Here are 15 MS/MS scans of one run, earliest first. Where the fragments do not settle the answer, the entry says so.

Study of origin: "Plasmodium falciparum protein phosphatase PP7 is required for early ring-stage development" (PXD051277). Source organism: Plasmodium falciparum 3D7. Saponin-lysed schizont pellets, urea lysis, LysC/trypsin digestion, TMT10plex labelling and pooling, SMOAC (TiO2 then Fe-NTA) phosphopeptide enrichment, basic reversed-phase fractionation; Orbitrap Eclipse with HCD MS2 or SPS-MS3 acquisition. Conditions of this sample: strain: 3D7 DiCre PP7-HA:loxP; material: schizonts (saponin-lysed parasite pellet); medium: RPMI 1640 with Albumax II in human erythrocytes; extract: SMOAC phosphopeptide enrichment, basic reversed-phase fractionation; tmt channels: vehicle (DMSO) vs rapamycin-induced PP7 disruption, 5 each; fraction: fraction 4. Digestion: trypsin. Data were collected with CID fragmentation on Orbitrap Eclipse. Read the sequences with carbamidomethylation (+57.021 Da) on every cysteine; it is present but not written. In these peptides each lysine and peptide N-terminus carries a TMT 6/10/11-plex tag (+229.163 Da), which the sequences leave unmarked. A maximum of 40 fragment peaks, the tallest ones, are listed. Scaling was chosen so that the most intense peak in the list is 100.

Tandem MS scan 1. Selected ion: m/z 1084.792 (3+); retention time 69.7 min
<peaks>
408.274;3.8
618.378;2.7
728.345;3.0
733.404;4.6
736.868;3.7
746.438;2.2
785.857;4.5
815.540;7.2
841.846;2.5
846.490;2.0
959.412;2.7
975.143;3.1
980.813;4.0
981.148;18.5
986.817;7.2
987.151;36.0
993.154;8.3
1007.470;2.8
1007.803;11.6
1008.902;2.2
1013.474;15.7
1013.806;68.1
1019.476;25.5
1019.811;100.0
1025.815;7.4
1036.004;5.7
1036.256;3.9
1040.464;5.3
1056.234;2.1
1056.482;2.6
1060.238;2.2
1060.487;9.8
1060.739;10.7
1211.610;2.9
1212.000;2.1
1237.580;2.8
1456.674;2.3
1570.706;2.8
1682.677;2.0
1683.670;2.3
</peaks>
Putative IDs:
- IKDS[Phospho]NDEDDS[Phospho]YDHSS[Phospho]INENK	0.55
- IKDS[Phospho]NDEDDS[Phospho]YDHS[Phospho]SINENK	0.25
Same sequence; the site is what is uncertain.
Explained peaks (top candidate): 733.404: y4, 846.490: y5, 1237.580: y8, 1682.677: y11, 841.846: y11++, 815.540: b3, 408.274: b3++, 1211.610: b6, 728.345: b8++, 1570.706: b9, 785.857: b9++, 736.868: b9-H3PO4++, 959.412: b12-H3PO4++, 1683.670: y11 isotope

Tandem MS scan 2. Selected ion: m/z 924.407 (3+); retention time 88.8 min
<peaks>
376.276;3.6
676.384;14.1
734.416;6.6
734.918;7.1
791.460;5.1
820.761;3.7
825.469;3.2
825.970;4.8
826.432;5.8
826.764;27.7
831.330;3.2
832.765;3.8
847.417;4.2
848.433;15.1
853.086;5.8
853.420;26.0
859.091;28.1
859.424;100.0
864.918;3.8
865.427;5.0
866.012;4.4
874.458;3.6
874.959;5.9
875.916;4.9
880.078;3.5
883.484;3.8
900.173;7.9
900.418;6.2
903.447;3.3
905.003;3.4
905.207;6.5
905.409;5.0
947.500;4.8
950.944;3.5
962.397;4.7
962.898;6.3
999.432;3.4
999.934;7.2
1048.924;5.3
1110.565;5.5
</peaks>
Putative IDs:
- TES[Phospho]S[Phospho]DDS[Phospho]IKYVGDGNEK	0.55
- T[Phospho]ESS[Phospho]DDS[Phospho]IKYVGDGNEK	0.15
- T[Phospho]ES[Phospho]SDDS[Phospho]IKYVGDGNEK	0.10
Same sequence; the site is what is uncertain.
Explained peaks (top candidate): 376.276: y1, 676.384: y4, 848.433: y6, 947.500: y7, 1110.565: y8, 734.416: y9++, 874.458: y11++, 831.330: b9++, 962.397: b11++, 825.469: y11-H3PO4++, 999.432: b13-H3PO4++, 734.918: y9++ isotope, 825.970: y11-H3PO4++ isotope, 874.959: y11++ isotope, 962.898: b11++ isotope, 999.934: b13-H3PO4++ isotope

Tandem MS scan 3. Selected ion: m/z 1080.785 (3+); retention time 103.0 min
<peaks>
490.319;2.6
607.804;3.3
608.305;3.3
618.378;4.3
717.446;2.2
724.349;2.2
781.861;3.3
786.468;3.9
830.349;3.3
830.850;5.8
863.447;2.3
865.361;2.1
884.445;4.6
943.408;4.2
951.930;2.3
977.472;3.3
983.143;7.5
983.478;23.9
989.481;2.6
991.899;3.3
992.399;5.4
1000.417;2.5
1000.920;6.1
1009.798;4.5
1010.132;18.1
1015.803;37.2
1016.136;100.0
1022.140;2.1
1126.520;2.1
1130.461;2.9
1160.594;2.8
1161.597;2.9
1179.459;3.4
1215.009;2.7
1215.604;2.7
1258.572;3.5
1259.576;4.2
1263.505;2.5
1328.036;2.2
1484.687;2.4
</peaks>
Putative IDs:
- LYNNEHVDS[Phospho]YDS[Phospho]GVDCVS[Phospho]VQNK	0.70
- LYNNEHVDSY[Phospho]DS[Phospho]GVDCVS[Phospho]VQNK	0.10
Same sequence; the site is what is uncertain.
Explained peaks (top candidate): 490.319: y2, 618.378: y3, 717.446: y4, 884.445: y5, 1258.572: y8, 863.447: b5, 607.804: b8++, 830.349: b11++, 991.899: b14++, 786.468: y5-H3PO4, 1126.520: y7-NH3, 1160.594: y8-H3PO4, 983.478: b6-NH3, 1000.417: b15-H3PO4++, 608.305: b8++ isotope, 830.850: b11++ isotope, 992.399: b14++ isotope, 1161.597: y8-H3PO4 isotope, 1259.576: y8 isotope

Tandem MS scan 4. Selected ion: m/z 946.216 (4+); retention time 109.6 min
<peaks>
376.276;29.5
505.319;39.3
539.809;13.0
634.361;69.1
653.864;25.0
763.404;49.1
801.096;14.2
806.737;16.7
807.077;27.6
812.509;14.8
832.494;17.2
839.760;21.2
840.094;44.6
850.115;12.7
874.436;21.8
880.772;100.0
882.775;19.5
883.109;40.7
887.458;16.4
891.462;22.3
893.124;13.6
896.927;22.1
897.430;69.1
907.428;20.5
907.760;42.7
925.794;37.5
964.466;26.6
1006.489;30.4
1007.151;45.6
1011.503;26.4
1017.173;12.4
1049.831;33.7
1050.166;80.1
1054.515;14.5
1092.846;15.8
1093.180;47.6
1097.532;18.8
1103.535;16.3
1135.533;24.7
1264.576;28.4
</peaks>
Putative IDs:
- ENIILHEIDKSS[Phospho]ENQEVEEDQEEEK via the M+1 peak	0.60
- ENIILHEIDKS[Phospho]SENQEVEEDQEEEK via the M+1 peak	0.40
Same sequence; the site is what is uncertain.
Explained peaks (top candidate): 376.276: y1, 505.319: y2, 634.361: y3, 763.404: y4, 891.462: y5, 1006.489: y6, 1135.533: y7, 1264.576: y8, 1103.535: y23+++, 812.509: b5, 539.809: b7++, 653.864: b9++, 832.494: b10++, 806.737: b16+++, 839.760: b17+++, 882.775: b18+++, 925.794: b19+++, 1049.831: b22+++, 1092.846: b23+++, 874.436: y5-NH3, 807.077: b16+++ isotope, 840.094: b17+++ isotope, 883.109: b18+++ isotope, 1050.166: b22+++ isotope, 1093.180: b23+++ isotope

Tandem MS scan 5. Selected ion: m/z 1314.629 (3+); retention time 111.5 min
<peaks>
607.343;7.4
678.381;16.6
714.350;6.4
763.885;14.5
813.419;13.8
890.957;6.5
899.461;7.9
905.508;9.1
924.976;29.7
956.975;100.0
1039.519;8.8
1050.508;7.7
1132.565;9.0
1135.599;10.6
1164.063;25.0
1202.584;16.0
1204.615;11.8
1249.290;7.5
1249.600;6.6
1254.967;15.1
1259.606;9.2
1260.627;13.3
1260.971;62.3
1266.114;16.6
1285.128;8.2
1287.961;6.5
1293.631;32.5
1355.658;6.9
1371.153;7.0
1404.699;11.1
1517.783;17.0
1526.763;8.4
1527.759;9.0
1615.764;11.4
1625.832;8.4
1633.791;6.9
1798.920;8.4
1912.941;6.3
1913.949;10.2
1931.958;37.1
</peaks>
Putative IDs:
- SRNAM[Oxidation]AYYGPAVVTAN[Deamidated]GELDIEAS[Phospho]TENIAACK	0.90
PTMs: oxidation on M5, deamidation on N16 and phosphorylation on S24; Bonds covered: 14 of 31; Residues the ladder does not order: S1-Y7, P10-A11, T14-A15, G17-D20, I21-E22, A23-S24, T25-E26, N27-I28, A30-K32
Explained peaks: 607.343: y3, 678.381: y4, 905.508: y6, 1135.599: y8, 1615.764: y12, 1039.519: b7, 1202.584: b8, 1259.606: b9, 714.350: b11++, 1526.763: b12, 763.885: b12++, 1625.832: b13, 813.419: b13++, 899.461: b15++, 1912.941: b16, 956.975: b16++, 1164.063: b20++, 1285.128: b22++, 1204.615: y9-H3PO4, 1404.699: y11-H3PO4, 1517.783: y12-H3PO4, 1931.958: y16-H3PO4, 890.957: b15-NH3++, 1527.759: b12 isotope, 1913.949: b16 isotope

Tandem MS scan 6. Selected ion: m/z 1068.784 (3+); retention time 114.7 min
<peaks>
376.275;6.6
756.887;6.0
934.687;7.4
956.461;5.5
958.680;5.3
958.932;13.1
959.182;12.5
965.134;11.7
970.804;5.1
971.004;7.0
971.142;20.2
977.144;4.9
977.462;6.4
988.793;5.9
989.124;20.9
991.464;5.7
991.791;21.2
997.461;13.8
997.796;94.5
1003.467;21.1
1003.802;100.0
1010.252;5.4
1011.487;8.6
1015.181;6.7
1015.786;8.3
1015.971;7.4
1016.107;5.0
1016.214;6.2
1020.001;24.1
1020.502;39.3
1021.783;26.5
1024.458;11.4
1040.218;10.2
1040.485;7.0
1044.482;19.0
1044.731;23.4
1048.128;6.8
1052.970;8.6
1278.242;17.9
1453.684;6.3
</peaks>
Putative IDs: no confident match

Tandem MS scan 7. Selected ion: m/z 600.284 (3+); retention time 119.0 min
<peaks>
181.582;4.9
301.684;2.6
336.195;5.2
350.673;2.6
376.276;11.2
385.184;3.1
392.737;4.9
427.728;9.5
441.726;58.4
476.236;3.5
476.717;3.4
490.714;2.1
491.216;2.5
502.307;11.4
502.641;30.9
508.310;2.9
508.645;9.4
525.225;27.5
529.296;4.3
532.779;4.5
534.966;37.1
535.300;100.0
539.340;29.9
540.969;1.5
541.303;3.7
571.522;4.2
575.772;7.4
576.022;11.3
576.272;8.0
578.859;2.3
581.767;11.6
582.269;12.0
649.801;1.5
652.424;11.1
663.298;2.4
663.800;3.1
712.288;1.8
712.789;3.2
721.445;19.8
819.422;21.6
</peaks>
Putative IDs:
- RFS[Phospho]S[Phospho]IS[Phospho]IYK	0.98
PTMs: phosphorylation on S3, phosphorylation on S4 and phosphorylation on S6; Bonds covered: 5 of 8; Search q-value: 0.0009; Residues the ladder does not order: R1-S3, S4-I5
Explained peaks: 376.276: y1, 539.340: y2, 652.424: y3, 819.422: y4, 350.673: b3++, 490.714: b5++, 712.288: b8++, 721.445: y4-H3PO4, 301.684: b3-H3PO4++, 385.184: b4-H3PO4++, 441.726: b5-H3PO4++, 525.225: b6-H3PO4++, 581.767: b7-H3PO4++, 663.298: b8-H3PO4++, 491.216: b5++ isotope, 582.269: b7-H3PO4++ isotope, 663.800: b8-H3PO4++ isotope

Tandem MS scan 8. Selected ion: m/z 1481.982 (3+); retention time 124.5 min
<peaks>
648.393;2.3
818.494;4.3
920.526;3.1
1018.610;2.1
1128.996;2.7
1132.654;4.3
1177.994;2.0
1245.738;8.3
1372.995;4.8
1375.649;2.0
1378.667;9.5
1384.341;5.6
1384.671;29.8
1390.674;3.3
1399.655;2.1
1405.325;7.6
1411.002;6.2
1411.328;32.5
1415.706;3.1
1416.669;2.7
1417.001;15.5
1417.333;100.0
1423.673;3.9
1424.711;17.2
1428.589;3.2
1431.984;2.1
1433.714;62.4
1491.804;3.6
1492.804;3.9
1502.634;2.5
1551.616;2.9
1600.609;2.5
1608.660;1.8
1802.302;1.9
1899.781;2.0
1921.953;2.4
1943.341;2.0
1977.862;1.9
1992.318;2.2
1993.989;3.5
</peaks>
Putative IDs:
- YGVVS[Phospho]NMS[Phospho]EQSRNS[Phospho]TENVASNNDMDINTVNQISK	0.10
- YGVVS[Phospho]NMSEQS[Phospho]RNS[Phospho]TENVASNNDMDINTVNQISK	0.10
- YGVVS[Phospho]NMS[Phospho]EQS[Phospho]RNSTENVASNNDMDINTVNQISK	0.10
Same sequence; the site is what is uncertain.
Explained peaks (top candidate): 818.494: y5, 1018.610: y7, 1132.654: y8, 1245.738: y9, 1491.804: y11, 1921.953: y15, 648.393: b4, 1492.804: y11 isotope

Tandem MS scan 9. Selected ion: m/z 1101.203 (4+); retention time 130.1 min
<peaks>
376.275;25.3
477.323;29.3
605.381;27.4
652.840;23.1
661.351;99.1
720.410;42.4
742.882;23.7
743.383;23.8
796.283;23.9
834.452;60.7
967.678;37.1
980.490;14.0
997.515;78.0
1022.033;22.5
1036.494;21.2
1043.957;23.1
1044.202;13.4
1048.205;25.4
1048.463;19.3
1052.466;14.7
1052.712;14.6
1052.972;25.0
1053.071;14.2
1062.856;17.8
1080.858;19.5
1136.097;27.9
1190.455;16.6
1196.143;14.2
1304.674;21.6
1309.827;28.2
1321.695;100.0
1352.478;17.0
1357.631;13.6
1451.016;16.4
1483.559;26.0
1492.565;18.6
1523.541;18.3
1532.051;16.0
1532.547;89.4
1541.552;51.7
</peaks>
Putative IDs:
- EFHS[Phospho]S[Phospho]HT[Phospho]NS[Phospho]ITNGYTDTFNNTYPNIYNDQTK	0.35
- EFHS[Phospho]S[Phospho]HTNS[Phospho]IT[Phospho]NGYTDTFNNTYPNIYNDQTK	0.10
Same sequence; the site is what is uncertain.
Explained peaks (top candidate): 376.275: y1, 477.323: y2, 605.381: y3, 720.410: y4, 834.452: y5, 997.515: y6, 1321.695: y9, 661.351: y9++, 742.882: y10++, 1062.856: b14++, 980.490: y6-NH3, 1304.674: y9-NH3, 652.840: y9-NH3++, 796.283: b10-H3PO4++, 1451.016: b21-NH3++, 1532.051: b22-H2O++, 1532.547: b22-NH3++, 743.383: y10++ isotope

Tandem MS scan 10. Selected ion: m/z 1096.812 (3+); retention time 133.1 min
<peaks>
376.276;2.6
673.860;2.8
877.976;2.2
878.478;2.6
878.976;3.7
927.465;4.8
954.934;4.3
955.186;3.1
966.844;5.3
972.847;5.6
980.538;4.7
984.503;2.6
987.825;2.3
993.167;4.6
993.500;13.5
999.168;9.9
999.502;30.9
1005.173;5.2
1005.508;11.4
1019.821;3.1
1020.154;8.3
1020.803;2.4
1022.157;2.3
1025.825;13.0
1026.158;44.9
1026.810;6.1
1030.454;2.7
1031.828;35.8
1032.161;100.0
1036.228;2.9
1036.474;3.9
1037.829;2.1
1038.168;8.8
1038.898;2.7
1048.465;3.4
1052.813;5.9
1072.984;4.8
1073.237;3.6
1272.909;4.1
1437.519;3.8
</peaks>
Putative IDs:
- TRS[Phospho]S[Phospho]FSS[Phospho]VDS[Phospho]NIIHIDNTQNFK	0.10
- TRS[Phospho]SFS[Phospho]S[Phospho]VDS[Phospho]NIIHIDNTQNFK	0.10
- TRS[Phospho]S[Phospho]FS[Phospho]SVDS[Phospho]NIIHIDNTQNFK	0.10
- TRSS[Phospho]FS[Phospho]S[Phospho]VDS[Phospho]NIIHIDNTQNFK	0.10
Same sequence; the site is what is uncertain.
Explained peaks (top candidate): 376.276: y1, 980.538: y6, 877.976: y13-H3PO4++, 1048.465: b15-H3PO4++, 878.478: y13-H3PO4++ isotope, 878.976: y13-H3PO4++ 2nd isotope

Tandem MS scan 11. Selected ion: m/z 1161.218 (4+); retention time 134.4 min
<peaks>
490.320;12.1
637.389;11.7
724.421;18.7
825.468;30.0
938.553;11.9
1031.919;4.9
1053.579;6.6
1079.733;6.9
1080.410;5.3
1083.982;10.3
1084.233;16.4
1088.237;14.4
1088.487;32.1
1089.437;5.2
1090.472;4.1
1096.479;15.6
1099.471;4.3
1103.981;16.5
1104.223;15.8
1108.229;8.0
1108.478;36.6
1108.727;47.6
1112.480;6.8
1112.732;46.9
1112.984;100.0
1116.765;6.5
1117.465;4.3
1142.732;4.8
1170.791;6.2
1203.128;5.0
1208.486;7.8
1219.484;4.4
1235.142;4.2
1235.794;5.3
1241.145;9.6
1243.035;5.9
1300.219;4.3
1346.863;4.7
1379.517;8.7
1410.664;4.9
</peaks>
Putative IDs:
- SLIQNS[Phospho]NDDIYHS[Phospho]S[Phospho]DNFDETHS[Phospho]YNNEDITSFNK	0.15
- SLIQNS[Phospho]NDDIYHSS[Phospho]DNFDET[Phospho]HS[Phospho]YNNEDITSFNK	0.05
- SLIQNS[Phospho]NDDIYHS[Phospho]SDNFDET[Phospho]HS[Phospho]YNNEDITSFNK	0.05
- SLIQNS[Phospho]NDDIYHS[Phospho]S[Phospho]DNFDET[Phospho]HSYNNEDITSFNK	0.05
Same sequence; the site is what is uncertain.
Explained peaks (top candidate): 490.320: y2, 637.389: y3, 724.421: y4, 825.468: y5, 938.553: y6, 1053.579: y7

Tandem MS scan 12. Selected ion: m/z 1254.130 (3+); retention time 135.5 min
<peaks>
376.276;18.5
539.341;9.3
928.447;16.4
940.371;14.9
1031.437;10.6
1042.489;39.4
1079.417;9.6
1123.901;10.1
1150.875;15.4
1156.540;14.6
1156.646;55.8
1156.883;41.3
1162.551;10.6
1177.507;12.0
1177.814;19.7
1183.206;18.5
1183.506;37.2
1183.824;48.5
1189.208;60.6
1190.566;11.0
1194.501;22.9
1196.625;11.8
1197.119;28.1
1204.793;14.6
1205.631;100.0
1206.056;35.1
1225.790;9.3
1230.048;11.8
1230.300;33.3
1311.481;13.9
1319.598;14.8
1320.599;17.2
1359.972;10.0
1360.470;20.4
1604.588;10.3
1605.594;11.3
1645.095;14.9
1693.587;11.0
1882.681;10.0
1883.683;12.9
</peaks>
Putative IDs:
- VY[Phospho]TDQDYS[Phospho]NEDYS[Phospho]NDYNYNCDNYK	0.40
- VYT[Phospho]DQDYS[Phospho]NEDYS[Phospho]NDYNYNCDNYK	0.25
- VY[Phospho]TDQDYS[Phospho]NEDYSNDY[Phospho]NYNCDNYK	0.05
Same sequence; the site is what is uncertain.
Explained peaks (top candidate): 376.276: y1, 539.341: y2, 928.447: y5, 1042.489: y6, 1319.598: y8, 1031.437: b6, 1194.501: b7, 1604.588: b10, 1882.681: b12, 1320.599: y8 isotope, 1605.594: b10 isotope, 1883.683: b12 isotope

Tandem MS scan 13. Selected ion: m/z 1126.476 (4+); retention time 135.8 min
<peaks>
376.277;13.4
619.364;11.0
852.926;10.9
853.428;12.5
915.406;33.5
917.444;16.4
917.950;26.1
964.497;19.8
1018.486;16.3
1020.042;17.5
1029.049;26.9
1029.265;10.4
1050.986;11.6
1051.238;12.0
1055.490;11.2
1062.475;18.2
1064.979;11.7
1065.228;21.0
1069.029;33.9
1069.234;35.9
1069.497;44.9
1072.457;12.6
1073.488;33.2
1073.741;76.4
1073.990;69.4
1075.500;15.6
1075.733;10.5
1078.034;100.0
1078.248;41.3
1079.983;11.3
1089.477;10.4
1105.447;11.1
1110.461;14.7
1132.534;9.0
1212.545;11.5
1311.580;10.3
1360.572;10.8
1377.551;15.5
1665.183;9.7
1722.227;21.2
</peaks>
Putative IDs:
- NIDNELIDDRYNESNNNCS[Phospho]ETS[Phospho]NNLLFS[Phospho]ENEK	0.20
- NIDNELIDDRYNES[Phospho]NNNCSETS[Phospho]NNLLFS[Phospho]ENEK	0.10
- NIDNELIDDRYNESNNNCSET[Phospho]S[Phospho]NNLLFS[Phospho]ENEK	0.10
- NIDNELIDDRYNESNNNCS[Phospho]ET[Phospho]SNNLLFS[Phospho]ENEK	0.10
Same sequence; the site is what is uncertain.
Explained peaks (top candidate): 376.277: y1, 619.364: y3, 915.406: y5, 1062.475: y6, 852.926: b12++, 917.444: b13++, 964.497: y6-H3PO4, 853.428: b12++ isotope, 917.950: b13++ isotope

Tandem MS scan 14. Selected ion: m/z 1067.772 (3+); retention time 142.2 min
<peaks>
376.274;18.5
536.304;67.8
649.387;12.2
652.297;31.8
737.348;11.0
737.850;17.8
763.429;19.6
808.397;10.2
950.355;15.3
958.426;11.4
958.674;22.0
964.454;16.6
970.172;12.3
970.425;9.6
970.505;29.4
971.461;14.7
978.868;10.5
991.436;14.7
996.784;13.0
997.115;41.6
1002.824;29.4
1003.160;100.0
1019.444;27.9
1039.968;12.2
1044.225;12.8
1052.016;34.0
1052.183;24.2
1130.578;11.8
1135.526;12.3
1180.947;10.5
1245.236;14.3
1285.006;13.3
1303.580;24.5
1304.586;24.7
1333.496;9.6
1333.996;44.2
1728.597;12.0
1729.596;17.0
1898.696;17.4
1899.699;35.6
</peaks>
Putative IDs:
- DVNSYYYS[Phospho]S[Phospho]MEGIGSS[Phospho]TQNICK	0.30
- DVNSYYYS[Phospho]S[Phospho]MEGIGSST[Phospho]QNICK	0.20
- DVNSYYYS[Phospho]S[Phospho]MEGIGS[Phospho]STQNICK	0.15
- DVNSYYY[Phospho]SS[Phospho]MEGIGSS[Phospho]TQNICK	0.05
Same sequence; the site is what is uncertain.
Explained peaks (top candidate): 376.274: y1, 536.304: y2, 649.387: y3, 763.429: y4, 1303.580: y9, 652.297: y9++, 737.348: y11++, 808.397: b5, 971.461: b6, 1728.597: b11, 1898.696: b13, 737.850: y11++ isotope, 1304.586: y9 isotope, 1729.596: b11 isotope, 1899.699: b13 isotope

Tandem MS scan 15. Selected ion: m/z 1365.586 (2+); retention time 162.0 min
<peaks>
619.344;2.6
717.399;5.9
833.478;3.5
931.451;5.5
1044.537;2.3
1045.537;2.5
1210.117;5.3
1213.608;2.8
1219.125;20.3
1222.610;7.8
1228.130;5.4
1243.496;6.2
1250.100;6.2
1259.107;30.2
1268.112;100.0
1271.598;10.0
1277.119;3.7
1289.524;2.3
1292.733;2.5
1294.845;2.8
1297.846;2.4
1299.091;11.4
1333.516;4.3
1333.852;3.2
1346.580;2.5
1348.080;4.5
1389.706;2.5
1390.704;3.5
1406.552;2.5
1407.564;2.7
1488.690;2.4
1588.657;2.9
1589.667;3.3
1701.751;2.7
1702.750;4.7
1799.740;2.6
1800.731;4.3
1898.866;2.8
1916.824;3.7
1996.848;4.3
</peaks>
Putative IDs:
- STLADS[Phospho]DEDYS[Phospho]IITLCT[Phospho]K	0.70
- STLADS[Phospho]DEDYS[Phospho]IIT[Phospho]LCTK	0.10
Same sequence; the site is what is uncertain.
Explained peaks (top candidate): 931.451: y5, 1044.537: y6, 717.399: b5, 1243.496: b9, 1406.552: b10, 1799.740: b13, 619.344: y3-H3PO4, 833.478: y5-H3PO4, 1389.706: y9-H3PO4, 1588.657: b12-H3PO4, 1701.751: b13-H3PO4, 1045.537: y6 isotope, 1390.704: y9-H3PO4 isotope, 1407.564: b10 isotope, 1589.667: b12-H3PO4 isotope, 1702.750: b13-H3PO4 isotope, 1800.731: b13 isotope